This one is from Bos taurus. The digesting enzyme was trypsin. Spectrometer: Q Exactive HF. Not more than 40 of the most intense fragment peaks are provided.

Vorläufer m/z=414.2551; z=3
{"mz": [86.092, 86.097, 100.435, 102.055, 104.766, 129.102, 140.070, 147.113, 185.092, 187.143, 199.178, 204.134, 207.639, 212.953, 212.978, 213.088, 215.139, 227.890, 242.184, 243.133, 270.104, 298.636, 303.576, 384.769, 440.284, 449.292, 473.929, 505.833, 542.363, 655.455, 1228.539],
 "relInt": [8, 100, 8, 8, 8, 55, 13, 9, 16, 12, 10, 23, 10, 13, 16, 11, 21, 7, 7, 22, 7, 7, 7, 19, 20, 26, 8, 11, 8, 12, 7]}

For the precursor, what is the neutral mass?
Neutral mass = 3 × (m/z − 1.00728) = 1239.743 Da.

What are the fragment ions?
y1 at 147.113, y2 at 204.134, y4²⁺ at 207.639, y5 at 542.363, y6 at 655.455, y7²⁺ at 384.769, y8²⁺ at 449.292, y9²⁺ at 505.833, y1-H2O at 129.102, y8-H2O²⁺ at 440.284, b2-H2O at 213.088, a1 at 102.055, internal TL-CO at 187.143, internal TL at 215.139, internal LK at 242.184, internal LE at 243.133, imm(L/I) at 86.097

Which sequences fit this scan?
ETLELLKPIGK (confidence 0.99)

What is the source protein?
Nestin (NES, A0AAA9SDR8), residues 619 to 629.

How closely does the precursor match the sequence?
The theoretical value, m/z 414.2552, yields a relative error of -0.3 ppm.